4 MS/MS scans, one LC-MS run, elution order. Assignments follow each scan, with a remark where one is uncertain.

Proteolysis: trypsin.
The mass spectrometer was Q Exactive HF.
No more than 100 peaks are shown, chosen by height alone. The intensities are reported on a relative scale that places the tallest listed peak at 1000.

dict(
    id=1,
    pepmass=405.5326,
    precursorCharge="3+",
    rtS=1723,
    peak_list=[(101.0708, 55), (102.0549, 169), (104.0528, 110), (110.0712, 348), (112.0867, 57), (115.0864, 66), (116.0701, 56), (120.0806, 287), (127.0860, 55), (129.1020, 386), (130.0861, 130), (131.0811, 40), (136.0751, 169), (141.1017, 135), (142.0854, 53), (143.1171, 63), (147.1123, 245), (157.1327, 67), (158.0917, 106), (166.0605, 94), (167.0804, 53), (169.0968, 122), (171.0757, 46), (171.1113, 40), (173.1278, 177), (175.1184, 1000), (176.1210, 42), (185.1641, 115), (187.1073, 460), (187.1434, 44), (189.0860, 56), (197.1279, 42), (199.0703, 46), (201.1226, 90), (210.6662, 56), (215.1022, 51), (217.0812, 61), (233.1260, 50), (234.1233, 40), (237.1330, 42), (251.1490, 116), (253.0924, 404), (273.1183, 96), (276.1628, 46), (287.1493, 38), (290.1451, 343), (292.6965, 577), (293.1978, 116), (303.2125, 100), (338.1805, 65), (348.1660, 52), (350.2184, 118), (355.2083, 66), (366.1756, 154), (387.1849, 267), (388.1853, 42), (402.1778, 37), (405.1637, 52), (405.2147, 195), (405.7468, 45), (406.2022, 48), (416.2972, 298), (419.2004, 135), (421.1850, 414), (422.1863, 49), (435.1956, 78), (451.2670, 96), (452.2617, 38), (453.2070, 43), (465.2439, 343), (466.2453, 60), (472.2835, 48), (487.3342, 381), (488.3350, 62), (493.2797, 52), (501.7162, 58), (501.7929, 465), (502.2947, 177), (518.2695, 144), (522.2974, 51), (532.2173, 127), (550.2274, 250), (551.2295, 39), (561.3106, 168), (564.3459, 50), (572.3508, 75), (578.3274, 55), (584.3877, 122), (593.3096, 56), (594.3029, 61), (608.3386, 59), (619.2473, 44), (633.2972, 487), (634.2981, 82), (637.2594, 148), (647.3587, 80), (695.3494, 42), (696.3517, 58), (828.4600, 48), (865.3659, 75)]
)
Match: VIHN(+0.98)ISEMDR - 0.99
Fragment ions: 102.0549 [immonium E], 104.0528 [immonium M], 110.0712 [immonium H], 112.0867 [immonium R-NH3], 158.0917 [y1-NH3], 175.1184 [y1], 176.1210 [y1 isotope], 185.1641 [a2], 233.1260 [b4++], 273.1183 [y2-NH3], 290.1451 [y2], 350.2184 [b3], 366.1756 [int(IHN(+0.98))], 421.1850 [y3], 422.1863 [y3 isotope], 453.2070 [int(HN(+0.98)IS)], 465.2439 [b4], 466.2453 [b4 isotope], 501.7162 [y8++], 532.2173 [y4-H2O], 550.2274 [y4], 551.2295 [y4 isotope], 578.3274 [b5], 619.2473 [y5-H2O], 637.2594 [y5], 865.3659 [y7]

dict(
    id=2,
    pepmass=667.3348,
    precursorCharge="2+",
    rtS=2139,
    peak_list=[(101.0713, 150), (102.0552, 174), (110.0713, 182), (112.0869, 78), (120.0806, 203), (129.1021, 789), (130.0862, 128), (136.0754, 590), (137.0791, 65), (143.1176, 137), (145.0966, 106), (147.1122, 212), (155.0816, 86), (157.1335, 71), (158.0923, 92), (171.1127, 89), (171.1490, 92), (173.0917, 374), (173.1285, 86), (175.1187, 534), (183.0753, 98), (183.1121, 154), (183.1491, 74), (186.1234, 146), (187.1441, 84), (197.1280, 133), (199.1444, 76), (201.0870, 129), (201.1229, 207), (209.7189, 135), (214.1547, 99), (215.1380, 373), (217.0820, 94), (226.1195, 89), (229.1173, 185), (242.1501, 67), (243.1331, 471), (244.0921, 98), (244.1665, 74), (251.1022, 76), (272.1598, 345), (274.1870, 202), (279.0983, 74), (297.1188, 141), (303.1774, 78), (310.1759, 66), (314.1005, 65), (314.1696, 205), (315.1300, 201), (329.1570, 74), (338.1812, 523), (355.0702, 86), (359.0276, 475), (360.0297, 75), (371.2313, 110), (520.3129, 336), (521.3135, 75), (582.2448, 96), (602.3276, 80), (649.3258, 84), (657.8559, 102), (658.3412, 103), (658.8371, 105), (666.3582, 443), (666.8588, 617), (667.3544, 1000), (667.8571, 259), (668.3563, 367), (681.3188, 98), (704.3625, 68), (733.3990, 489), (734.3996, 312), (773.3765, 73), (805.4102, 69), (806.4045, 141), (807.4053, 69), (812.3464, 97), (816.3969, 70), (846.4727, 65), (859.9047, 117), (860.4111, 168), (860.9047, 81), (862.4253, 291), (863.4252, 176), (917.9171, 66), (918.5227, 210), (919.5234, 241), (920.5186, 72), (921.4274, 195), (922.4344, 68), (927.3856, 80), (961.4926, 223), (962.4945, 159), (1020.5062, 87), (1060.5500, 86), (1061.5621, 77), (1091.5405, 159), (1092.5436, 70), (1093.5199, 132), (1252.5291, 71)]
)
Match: unassigned

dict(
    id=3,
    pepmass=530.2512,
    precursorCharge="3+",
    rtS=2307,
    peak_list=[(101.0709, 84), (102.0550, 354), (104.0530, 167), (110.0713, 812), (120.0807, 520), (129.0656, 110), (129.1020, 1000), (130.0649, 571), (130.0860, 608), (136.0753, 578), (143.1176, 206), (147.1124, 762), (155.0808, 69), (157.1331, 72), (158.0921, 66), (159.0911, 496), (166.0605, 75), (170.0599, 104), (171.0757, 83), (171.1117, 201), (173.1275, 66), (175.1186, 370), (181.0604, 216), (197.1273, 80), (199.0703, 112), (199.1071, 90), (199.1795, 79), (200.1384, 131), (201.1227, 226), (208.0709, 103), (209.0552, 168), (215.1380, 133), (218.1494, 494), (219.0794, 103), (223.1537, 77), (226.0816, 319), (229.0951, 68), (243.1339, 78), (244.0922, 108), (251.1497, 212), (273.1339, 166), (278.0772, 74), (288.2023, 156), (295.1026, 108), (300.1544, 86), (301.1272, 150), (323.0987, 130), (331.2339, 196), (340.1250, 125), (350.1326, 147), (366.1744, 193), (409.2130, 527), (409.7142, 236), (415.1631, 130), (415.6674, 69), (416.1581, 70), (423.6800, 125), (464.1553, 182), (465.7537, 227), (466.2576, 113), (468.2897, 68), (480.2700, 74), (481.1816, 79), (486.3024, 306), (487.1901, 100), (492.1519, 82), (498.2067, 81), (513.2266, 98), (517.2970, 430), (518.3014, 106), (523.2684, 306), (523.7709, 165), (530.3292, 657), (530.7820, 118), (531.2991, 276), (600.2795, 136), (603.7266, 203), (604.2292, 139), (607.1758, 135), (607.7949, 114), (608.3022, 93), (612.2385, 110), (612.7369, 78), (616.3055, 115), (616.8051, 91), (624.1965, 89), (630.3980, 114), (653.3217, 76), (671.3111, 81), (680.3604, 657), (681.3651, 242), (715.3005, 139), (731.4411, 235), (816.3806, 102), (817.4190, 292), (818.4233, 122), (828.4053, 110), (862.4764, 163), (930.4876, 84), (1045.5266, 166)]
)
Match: unassigned

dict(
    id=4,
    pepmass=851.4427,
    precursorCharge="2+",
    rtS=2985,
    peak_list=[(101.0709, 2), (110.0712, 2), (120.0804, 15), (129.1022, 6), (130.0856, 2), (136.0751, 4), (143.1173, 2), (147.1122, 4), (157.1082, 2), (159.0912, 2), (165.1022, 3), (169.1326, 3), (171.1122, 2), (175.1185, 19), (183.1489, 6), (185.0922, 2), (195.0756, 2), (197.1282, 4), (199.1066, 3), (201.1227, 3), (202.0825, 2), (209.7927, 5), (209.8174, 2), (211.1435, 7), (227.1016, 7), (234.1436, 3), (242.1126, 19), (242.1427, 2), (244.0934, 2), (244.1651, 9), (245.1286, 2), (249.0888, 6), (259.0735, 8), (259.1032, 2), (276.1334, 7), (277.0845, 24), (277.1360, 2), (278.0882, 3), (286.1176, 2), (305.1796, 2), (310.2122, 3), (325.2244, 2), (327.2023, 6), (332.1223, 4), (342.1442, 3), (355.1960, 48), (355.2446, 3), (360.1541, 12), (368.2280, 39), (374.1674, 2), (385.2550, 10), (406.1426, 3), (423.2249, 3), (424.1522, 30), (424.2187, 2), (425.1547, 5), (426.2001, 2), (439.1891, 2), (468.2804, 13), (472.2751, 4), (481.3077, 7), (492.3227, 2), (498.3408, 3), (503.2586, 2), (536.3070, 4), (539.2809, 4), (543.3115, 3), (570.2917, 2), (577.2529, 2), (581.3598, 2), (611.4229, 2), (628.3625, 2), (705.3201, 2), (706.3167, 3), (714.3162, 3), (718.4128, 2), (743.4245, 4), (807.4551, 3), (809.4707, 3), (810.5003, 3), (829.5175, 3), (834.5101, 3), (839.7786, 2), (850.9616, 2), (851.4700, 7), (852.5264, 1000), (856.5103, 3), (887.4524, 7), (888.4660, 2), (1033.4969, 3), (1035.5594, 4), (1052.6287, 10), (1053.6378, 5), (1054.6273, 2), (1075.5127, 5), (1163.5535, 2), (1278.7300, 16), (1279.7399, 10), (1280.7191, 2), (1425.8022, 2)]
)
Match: not identified